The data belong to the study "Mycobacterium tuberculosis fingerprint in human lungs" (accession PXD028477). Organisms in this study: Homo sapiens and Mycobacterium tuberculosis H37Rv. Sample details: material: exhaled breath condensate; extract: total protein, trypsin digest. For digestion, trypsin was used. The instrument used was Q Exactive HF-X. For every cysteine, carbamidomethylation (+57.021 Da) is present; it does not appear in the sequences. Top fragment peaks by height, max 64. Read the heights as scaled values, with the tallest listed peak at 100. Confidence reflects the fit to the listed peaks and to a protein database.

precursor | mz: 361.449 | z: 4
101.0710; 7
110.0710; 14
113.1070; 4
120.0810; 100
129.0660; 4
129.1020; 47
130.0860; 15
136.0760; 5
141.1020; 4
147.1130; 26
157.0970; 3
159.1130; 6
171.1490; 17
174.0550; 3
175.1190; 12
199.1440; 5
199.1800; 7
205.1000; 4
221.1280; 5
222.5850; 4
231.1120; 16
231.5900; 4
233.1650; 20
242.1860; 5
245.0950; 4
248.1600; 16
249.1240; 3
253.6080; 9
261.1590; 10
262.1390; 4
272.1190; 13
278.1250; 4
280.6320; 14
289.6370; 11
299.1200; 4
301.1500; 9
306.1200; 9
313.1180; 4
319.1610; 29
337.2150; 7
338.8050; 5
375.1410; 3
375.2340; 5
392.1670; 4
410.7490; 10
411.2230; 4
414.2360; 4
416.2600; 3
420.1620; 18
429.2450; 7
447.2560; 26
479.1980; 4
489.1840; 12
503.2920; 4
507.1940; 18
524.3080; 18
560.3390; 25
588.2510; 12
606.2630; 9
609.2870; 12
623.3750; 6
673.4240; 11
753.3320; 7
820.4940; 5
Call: QGHNSVFLIKGDK
P(correct): 99%
Modified residues: none | From protein: Hemopexin (HPX, P02790) | Protein's organism: Homo sapiens
Peak annotations: immonium F 120.08; y1-H2O 129.10; y3 319.16; y1 147.11; y4 447.26; y5 560.34; FL-CO internal 233.17; b4-NH3 420.16; b5-NH3 507.19; y1-NH3 130.09; immonium H 110.07; y6 673.42; FL internal 261.16; y7++ 410.75; b5-H2O++ 253.61; y3-H2O 301.15; b6-NH3 606.26; b3-NH3 306.12; b7-NH3 753.33; y4-H2O 429.25; a1 101.07; y6++ 337.22; IK internal 242.19; y7 820.49; IKGD internal 414.24; y2 262.14